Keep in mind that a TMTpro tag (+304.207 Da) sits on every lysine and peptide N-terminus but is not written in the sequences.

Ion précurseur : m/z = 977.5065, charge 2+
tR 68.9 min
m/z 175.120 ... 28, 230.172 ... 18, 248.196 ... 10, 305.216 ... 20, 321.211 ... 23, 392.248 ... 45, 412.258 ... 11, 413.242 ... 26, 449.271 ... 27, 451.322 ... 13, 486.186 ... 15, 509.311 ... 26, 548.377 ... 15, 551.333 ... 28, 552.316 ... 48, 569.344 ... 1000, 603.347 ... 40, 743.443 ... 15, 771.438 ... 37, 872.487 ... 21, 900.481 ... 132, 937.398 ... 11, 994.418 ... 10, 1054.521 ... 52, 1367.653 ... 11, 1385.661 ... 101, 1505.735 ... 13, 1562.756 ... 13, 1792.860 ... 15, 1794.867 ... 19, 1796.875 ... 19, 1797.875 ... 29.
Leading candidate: SGPGPAEPGSEDPPLSR (probable, 90%)
PTMs: only the fixed ones
Elemental formula: C77[13C]7H133N21[15N]2O30
Precursor mass error: +11.3 ppm
Bonds covered: 7 of 16
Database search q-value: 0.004
Source protein: Egl nine homolog 1 (Egln1, Q91YE3)
Position in protein: 114-130
Species: Mus musculus
Neutral mass: 1952.998 Da
Ions assigned: 569.344 = y5, 900.481 = b7, 1385.661 = b12, 1054.521 = y10, 552.316 = y5-NH3, 392.248 = b1, 603.347 = b4, 771.438 = b6, 551.333 = y5-H2O, 175.120 = y1, 449.271 = b2, 872.487 = a7, 305.216 = cleaved tag, 743.443 = a6, 486.186 = internal-PGSED, 1562.756 = y16, 1505.735 = y15, 1367.653 = b12-H2O

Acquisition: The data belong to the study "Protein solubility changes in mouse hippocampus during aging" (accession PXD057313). This one is from Mus musculus. Digest: trypsin. Fragmentation: HCD; instrument: Orbitrap Exploris 480.